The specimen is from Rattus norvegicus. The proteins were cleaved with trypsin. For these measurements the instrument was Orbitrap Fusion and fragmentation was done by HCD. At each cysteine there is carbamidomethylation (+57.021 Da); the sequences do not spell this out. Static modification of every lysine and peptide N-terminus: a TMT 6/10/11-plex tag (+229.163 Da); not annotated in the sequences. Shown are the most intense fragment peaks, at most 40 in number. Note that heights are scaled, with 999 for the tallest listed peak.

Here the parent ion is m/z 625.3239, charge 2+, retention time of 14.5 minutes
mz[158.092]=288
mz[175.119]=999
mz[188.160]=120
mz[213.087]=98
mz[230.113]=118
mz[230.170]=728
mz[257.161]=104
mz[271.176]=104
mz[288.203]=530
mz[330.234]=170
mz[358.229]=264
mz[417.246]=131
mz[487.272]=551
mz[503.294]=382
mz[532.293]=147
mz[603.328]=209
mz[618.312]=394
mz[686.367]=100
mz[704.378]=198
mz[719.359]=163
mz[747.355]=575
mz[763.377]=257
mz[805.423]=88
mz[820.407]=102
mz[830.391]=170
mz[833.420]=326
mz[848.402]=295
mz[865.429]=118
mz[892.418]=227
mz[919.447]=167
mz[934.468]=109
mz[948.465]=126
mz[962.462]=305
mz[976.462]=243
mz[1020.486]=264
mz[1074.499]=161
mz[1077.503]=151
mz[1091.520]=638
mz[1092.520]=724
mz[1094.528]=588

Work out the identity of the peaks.
175.119 = y1; 503.294 = y4; 763.377 = y6; 892.418 = y7; 358.229 = b1; 487.272 = b2; 618.312 = b3; 747.355 = b4; 848.402 = b5; 976.462 = b6; 158.092 = y1-NH3; 257.161 = y2-NH3; 830.391 = b5-H2O; 330.234 = a1; 719.359 = a4; 820.407 = a5; 948.465 = a6; 230.113 = int TQ; 230.170 = intact tag

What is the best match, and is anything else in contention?
QEMETQVR
Posterior probability: 0.99